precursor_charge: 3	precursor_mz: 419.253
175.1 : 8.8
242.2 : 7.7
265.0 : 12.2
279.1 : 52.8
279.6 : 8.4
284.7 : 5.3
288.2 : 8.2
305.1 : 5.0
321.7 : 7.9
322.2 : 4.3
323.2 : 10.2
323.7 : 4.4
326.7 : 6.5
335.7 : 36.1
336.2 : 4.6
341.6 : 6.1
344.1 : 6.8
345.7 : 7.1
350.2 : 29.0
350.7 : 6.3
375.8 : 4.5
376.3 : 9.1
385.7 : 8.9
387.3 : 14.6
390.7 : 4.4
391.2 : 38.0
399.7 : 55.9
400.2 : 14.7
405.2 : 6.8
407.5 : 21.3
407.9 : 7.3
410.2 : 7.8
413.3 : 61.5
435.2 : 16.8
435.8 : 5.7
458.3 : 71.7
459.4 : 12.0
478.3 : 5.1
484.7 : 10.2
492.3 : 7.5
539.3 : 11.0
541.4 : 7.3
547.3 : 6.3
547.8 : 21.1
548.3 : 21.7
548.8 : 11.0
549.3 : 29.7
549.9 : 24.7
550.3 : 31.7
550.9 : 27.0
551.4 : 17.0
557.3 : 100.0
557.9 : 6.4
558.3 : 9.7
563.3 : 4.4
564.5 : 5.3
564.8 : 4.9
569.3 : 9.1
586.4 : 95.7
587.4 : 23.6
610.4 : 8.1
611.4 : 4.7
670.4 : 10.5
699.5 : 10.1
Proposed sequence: [TMTpro]-DHLQAVLR
Confidence: 0.99
Monoisotopic mass: 1254.7369 Da
Intensity explained: 57%
Precursor neutral mass: 1254.737 Da
Order taken from the database: D1-H2
Ion assignments:
y1+	175.1
y2+	288.2
y3+	387.3
y4+	458.3
y5+	586.4
y6+	699.5
y6++	350.2
b2+	557.3
b2++	279.1
b3+	670.4
b3++	335.7
b4++	399.7
b5++	435.2
b6++	484.7
b7++	541.4
b2-H2O+	539.3
precursor-H2O+++	413.3
y4+ iso1	459.4
y5+ iso1	587.4

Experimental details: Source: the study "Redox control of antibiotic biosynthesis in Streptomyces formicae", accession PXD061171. The material is from Streptomyces formicae. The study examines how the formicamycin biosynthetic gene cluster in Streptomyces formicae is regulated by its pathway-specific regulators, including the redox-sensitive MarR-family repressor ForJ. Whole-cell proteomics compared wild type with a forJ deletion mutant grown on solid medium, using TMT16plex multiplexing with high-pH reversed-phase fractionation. Protease: trypsin. Acquired on Orbitrap Eclipse with CID. Low-resolution MS/MS; allow 0.5 m/z on fragment masses.